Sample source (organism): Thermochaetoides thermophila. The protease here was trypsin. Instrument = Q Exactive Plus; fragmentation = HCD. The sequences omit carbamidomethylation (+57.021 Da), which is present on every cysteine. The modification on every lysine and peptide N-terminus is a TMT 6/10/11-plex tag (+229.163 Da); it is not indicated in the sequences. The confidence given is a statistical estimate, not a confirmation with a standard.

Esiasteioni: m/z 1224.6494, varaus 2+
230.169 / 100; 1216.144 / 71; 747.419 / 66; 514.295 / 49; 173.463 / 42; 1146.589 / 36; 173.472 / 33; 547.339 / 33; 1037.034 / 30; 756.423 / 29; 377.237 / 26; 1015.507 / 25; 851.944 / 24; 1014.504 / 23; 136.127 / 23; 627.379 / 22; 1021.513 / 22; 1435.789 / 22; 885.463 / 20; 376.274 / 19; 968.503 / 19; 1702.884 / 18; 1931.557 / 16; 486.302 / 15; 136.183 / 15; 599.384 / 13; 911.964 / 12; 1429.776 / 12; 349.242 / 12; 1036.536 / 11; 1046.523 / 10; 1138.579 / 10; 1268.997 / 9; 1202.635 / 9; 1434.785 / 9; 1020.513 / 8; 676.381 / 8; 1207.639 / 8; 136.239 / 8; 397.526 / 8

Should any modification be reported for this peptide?
No, there is none to report.

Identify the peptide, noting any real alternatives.
FHIEEEGKGTDAEGNK (99%)

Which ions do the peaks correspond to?
- y1, 376.274
- y3, 547.339
- y4, 676.381
- y5, 747.419
- y8, 1020.513
- y10, 1434.785
- y15(2+), 1036.536
- b1, 377.237
- b2, 514.295
- b3, 627.379
- b4, 756.423
- b5, 885.463
- b6, 1014.504
- a1, 349.242
- a2, 486.302
- a3, 599.384
- prec-NH3(2+), 1216.144
- whole tag, 230.169
- b6 iso1, 1015.507

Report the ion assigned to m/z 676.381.
m/z 676.381 is labelled y4, which refers to the last 4 residues (EGNK), charge 1+.

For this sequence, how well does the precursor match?
The calculated m/z equals 1224.6523; accordingly, the error equals -2.4 ppm.

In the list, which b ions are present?
b1, b2, b3, b4, b5 and b6.